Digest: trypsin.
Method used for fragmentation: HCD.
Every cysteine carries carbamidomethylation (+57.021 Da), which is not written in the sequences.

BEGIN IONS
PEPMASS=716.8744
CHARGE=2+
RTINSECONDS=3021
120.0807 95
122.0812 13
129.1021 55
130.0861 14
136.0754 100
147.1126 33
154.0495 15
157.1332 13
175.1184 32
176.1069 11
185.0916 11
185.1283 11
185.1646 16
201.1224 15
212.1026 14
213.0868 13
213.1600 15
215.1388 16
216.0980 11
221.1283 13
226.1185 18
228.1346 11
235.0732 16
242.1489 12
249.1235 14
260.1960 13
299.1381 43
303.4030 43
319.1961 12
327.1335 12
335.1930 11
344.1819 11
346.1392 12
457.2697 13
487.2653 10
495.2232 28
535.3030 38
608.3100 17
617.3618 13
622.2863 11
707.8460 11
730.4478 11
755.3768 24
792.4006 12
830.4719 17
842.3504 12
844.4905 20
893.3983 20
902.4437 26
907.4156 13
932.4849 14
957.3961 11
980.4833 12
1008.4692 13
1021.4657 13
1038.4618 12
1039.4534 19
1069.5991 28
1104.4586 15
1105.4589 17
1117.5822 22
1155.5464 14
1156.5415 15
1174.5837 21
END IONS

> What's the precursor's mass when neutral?
1431.734 Da, i.e. (m/z − 1.00728) × 2.

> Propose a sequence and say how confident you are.
FTDPQNINALTAK (confident, 99%)

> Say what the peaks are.
120.0807: F immonium, 129.1021: y1-H2O, 130.0861: y1-NH3, 147.1126: y1, 201.1224: y2-NH3, 221.1283: a2, 249.1235: b2, 319.1961: y3, 346.1392: b3-H2O, 535.3030: y10++, 617.3618: y6, 730.4478: y7, 844.4905: y8, 1069.5991: y10

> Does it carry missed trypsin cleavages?
No missed cleavages.

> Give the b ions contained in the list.
b2.

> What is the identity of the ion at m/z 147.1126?
m/z 147.1126 = y1; the last residue (K), charge 1+.